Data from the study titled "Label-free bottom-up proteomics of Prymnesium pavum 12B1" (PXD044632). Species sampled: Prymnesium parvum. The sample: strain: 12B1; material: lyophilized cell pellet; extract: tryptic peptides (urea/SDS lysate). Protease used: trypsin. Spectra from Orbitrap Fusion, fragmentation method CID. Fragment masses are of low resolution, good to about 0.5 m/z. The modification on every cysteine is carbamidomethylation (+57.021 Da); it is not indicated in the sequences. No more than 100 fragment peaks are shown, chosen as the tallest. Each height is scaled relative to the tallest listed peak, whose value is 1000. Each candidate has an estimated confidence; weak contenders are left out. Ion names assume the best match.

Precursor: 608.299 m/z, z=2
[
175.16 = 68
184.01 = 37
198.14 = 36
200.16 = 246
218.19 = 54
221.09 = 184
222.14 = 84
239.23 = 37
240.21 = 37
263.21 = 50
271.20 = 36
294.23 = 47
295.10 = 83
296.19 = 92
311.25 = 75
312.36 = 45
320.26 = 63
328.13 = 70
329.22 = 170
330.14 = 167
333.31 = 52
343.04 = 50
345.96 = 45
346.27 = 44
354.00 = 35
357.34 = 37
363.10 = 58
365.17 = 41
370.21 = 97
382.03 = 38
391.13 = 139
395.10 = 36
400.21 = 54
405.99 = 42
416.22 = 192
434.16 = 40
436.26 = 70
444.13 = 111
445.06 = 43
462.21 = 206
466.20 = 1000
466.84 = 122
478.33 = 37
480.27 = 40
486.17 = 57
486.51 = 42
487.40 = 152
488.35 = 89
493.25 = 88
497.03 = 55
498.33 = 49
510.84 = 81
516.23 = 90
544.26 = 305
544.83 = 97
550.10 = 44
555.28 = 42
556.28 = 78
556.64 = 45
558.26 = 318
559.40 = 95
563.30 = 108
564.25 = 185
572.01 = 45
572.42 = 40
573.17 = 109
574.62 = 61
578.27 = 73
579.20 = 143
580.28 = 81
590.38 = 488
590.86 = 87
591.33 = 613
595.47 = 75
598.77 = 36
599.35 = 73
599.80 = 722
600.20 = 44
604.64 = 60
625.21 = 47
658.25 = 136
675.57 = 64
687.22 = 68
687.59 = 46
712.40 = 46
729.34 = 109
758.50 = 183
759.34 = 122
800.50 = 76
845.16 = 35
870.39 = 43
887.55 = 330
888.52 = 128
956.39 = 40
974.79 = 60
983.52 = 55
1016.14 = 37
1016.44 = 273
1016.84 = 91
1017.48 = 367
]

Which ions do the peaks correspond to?
887.55	y9
558.26	y6
1016.44	y10
200.16	b2
416.22	y4
758.50	y8
329.22	y3 or b3
487.40	y5
658.25	b6
888.52	y9 isotope
729.34	b7
559.40	y6 isotope
800.50	b8
175.16	y1
712.40	b7-NH3

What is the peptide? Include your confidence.
AKEEAEAASGPR 0.99

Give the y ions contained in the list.
y1, y4, y5, y6, y8, y9 and y10.

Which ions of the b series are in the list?
b2, b6, b7 and b8.

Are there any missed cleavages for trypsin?
1, C-terminal to K2.